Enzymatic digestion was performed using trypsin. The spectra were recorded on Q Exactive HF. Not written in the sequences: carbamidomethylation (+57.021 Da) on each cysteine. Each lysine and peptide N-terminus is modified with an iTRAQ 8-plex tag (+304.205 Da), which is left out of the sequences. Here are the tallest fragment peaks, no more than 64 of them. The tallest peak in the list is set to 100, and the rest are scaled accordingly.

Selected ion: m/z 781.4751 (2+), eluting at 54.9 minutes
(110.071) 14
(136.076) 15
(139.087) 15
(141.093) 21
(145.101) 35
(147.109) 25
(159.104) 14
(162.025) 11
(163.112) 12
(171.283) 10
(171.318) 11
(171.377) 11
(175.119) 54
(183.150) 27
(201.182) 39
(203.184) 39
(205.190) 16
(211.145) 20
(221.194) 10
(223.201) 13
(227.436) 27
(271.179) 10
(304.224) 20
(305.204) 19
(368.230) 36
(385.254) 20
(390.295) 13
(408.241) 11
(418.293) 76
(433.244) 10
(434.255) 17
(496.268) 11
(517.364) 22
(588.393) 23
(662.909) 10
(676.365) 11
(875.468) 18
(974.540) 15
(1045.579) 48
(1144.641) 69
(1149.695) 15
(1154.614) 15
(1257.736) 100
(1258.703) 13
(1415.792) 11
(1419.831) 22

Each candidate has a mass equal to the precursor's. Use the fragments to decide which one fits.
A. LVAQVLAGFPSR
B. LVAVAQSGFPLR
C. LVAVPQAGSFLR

B, i.e. LVAVAQSGFPLR.

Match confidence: 0.90
Ions assigned:
175.119,y1
183.150,int. PL-CO
211.145,int. PL
271.179,y2-NH3
368.230,y3-NH3
385.254,y3
390.295,a1
418.293,b1
517.364,b2
588.393,b3
676.365,y6
875.468,y8
974.540,y9
1045.579,y10
1144.641,y11
1257.736,b10-NH3